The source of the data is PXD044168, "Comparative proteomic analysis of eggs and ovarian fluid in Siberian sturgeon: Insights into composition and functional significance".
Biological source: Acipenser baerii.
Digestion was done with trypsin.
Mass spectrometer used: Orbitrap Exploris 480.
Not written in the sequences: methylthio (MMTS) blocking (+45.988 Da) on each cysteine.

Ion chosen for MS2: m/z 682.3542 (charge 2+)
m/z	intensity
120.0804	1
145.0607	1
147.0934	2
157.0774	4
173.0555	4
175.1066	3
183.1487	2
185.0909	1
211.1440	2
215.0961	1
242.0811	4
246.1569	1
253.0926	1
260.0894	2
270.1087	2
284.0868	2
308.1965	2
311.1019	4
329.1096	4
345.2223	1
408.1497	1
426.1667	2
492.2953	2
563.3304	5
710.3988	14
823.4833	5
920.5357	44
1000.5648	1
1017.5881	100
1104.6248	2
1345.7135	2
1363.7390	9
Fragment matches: 1017.59 y9, 920.54 y8, 710.40 y6, 563.33 y5, 823.48 y7, 242.08 b3-H2O, 329.11 b4-H2O, 173.06 b2, 183.15 internal-PI-CO, 1104.62 y10, 492.30 y4, 211.14 internal-PI, 260.09 b3, 426.17 b5-H2O, 308.20 internal-PPI, 120.08 imm(F), 1000.56 y9-NH3, 246.16 y2, 185.09 internal-SP, 345.22 y3, 145.06 a2
Possible peptides:
- GDSSPPIFAFVAR | firm, 99%
Theoretical neutral mass: 1362.6932 Da | Matched intensity: 87% | Bonds covered: 10 of 12 | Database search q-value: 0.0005 | Cleavage: one end was not made by the enzyme